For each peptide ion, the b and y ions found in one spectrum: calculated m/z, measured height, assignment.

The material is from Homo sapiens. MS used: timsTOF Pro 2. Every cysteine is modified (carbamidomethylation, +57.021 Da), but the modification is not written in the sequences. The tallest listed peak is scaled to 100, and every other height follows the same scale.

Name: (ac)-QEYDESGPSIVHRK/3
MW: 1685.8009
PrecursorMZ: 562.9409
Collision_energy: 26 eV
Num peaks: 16
303.21 11 y2
418.76 12 y7++
440.27 1 y3
447.27 34 y8++
490.79 34 y9++
539.34 8 y4
555.31 12 y10++
612.82 100 y11++
652.43 15 y5
694.35 46 y12++
739.46 10 y6
758.87 42 y13++
836.51 16 y7
893.53 13 y8
980.56 13 y9
1109.61 10 y10

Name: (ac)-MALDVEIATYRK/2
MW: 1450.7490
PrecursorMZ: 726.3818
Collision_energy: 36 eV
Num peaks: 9
466.28 34 y3
567.32 36 y4
572.27 45 b5
638.36 31 y5
701.32 48 b6
751.45 77 y6
814.40 41 b7
880.49 100 y7
885.44 39 b8

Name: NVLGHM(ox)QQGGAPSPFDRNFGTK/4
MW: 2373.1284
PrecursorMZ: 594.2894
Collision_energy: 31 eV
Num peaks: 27
214.12 22 b2
327.20 23 b3
361.70 25 y6++
419.21 24 y7++
452.25 14 y4
541.27 81 y9++
566.29 12 y5
584.79 33 y10++
633.32 100 y11++
668.32 8 b6
668.84 20 y12++
697.35 9 y13++
722.39 21 y6
725.86 12 y14++
769.36 24 b15++
796.38 22 b7
837.42 13 y7
853.92 15 y16++
927.43 22 y17++
981.46 14 b9
984.49 13 y8
1081.54 24 y9
1109.52 11 b11
1168.57 17 y10
1265.63 15 y11
1393.69 12 y13
1450.71 9 y14

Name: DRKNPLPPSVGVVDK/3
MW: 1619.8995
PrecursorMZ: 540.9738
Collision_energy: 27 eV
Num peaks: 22
306.17 25 b5++
361.21 17 y3
362.71 60 b6++
400.73 23 y8++
411.24 2 b7++
449.26 55 y9++
460.28 12 y4
503.28 18 b9++
514.27 26 b4
517.30 11 y5
581.32 11 b11++
611.33 18 b5
611.35 11 y12++
616.37 22 y6
630.86 18 b12++
680.39 23 b13++
703.40 19 y7
724.41 75 b6
737.90 27 b14++
800.45 54 y8
821.46 5 b7
897.50 100 y9

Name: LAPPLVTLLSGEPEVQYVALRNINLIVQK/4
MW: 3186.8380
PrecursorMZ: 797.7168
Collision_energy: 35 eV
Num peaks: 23
275.17 31 y2
374.24 52 y3
487.32 51 y4
492.32 36 b5
591.39 52 b6
641.40 29 y11++
692.43 44 b7
772.47 35 y13++
805.52 46 b8
827.53 10 y7
836.50 27 y14++
886.03 26 y15++
918.60 30 b9
941.58 33 y8
950.55 45 y16++
999.08 65 y17++
1005.63 13 b10
1062.66 25 b11
1092.11 51 y19++
1135.63 100 y20++
1191.70 36 b12
1192.17 21 y21++
1417.79 33 b14